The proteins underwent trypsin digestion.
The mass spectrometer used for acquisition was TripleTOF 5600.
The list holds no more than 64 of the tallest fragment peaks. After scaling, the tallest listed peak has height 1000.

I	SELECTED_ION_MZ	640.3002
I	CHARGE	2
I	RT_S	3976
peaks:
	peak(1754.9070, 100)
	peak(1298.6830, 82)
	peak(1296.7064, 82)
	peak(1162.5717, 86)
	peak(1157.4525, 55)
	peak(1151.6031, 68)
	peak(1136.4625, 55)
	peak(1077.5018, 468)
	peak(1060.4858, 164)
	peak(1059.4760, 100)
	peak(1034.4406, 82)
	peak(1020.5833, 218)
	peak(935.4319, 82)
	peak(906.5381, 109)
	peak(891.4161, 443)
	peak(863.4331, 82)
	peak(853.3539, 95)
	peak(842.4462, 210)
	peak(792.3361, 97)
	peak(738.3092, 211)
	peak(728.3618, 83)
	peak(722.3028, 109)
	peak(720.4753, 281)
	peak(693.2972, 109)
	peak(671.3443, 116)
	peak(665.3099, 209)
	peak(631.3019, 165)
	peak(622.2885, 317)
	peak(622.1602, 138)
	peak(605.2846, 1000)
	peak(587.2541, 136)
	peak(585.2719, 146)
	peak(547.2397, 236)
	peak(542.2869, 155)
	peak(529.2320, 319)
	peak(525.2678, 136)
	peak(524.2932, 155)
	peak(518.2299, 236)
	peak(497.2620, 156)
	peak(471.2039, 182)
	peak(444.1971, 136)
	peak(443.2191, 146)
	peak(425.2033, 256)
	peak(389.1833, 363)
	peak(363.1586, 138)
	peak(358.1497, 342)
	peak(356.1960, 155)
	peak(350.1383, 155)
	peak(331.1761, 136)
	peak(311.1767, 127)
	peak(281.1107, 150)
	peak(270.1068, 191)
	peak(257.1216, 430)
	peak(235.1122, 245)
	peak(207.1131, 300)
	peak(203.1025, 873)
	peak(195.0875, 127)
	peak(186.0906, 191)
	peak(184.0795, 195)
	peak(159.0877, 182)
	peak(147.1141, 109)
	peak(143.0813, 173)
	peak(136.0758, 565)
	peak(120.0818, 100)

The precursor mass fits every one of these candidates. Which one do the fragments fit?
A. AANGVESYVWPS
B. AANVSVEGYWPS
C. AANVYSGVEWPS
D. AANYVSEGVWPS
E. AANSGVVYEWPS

Option B, AANVSVEGYWPS. Matched b and y ions per candidate: 6 for A, 12 for B, 8 for C, 6 for D and 7 for E.

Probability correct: 99%
Peak labels:
203.1025,y2
389.1833,y3
738.3092,y6
143.0813,b2
257.1216,b3
356.1960,b4
443.2191,b5
542.2869,b6
671.3443,b7
728.3618,b8
891.4161,b9
1077.5018,b10
525.2678,b6-17
1059.4760,b10-18
1060.4858,b10-17
631.3019,p-18^2
136.0758,Imm-Y